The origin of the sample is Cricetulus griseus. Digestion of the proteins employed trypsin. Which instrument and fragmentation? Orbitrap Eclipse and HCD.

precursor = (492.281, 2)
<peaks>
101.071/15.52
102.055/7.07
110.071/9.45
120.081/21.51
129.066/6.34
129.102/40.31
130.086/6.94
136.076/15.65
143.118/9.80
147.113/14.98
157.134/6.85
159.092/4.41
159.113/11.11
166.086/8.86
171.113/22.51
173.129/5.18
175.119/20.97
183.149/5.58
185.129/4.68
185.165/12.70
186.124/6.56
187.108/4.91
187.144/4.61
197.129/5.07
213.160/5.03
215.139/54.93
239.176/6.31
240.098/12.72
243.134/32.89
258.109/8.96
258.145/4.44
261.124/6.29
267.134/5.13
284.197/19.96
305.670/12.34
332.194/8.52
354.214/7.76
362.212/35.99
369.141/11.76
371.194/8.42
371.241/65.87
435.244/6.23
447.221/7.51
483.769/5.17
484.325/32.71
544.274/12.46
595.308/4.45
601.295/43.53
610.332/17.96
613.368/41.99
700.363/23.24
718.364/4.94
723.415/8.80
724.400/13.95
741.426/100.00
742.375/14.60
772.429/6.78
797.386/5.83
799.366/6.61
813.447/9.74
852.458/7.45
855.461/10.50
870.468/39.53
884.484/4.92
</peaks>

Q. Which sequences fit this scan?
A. {"IEQELPVR": "99%"}

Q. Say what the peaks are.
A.
mz,ion
101.071,imm. Q
102.055,imm. E
175.119,y1
197.129,int PV
215.139,a2
240.098,int EQ-H2O
243.134,b2
258.109,int EQ
354.214,y3-NH3
362.212,y6-H2O²⁺
371.194,b3
371.241,y3
483.769,precursor-NH3²⁺
484.325,y4
595.308,b5-H2O
613.368,y5
723.415,y6-H2O
724.400,y6-NH3
741.426,y6
852.458,y7-H2O
870.468,y7